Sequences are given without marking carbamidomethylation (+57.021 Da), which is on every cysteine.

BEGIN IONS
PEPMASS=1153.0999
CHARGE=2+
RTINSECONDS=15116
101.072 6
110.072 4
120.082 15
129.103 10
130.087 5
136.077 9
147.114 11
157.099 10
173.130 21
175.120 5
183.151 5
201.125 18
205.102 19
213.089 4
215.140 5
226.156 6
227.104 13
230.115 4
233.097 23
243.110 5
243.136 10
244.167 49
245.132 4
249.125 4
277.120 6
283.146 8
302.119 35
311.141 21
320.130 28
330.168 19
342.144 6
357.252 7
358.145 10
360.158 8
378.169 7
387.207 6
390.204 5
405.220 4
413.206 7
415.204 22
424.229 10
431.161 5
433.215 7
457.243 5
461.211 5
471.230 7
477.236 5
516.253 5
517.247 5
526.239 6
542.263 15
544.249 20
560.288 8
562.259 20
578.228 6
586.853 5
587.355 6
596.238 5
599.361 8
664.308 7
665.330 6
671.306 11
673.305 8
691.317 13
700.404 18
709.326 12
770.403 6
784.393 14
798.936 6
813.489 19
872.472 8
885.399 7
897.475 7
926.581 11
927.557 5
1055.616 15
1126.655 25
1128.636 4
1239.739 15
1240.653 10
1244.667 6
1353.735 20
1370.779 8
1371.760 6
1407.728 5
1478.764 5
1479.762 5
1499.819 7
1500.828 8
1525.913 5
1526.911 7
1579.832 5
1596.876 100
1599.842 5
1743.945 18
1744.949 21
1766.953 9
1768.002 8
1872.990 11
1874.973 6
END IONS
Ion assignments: y1 147.114, y2 244.167, y3 357.252, y5 599.361, y6 700.404, y7 813.489, y8 926.581, y9 1055.616, y10 1126.655, y11 1239.739, y12 1370.779, y13 1499.819, y14 1596.876, y14^2 798.936, y15 1743.945, y15^2 872.472, y16 1872.990, b2 233.097, b3 320.130, b4 433.215, b5 562.259, b6 709.326, y1-H2O 129.103, y1-NH3 130.087, y2-H2O 226.156, b3-H2O 302.119, b4-H2O 415.204, b5-H2O 544.249, b6-H2O 691.317, a2 205.102, a4 405.220, internal SI-CO 173.130, internal SI 201.125, internal IT 215.140, internal PE 227.104, internal NQ 243.110, internal IE 243.136, internal FP 245.132, internal EF-CO 249.125, internal EF 277.120, internal SIE 330.168, internal PEM 358.145, internal IEF 390.204, internal ITNQ 457.243, internal MSIE 461.211, internal PEML 471.230, internal SIEF 477.236, imm Q 101.072, imm F 120.082, y13 iso1 1500.828, y15 iso1 1744.949
Rank 1: TMSIEFPEMLAEIITNQIPK [99%]
Calculated monoisotopic mass: 2304.1745 Da

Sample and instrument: Organism(s): Homo sapiens. Digestion was done with trypsin. MS/MS fragmentation: HCD.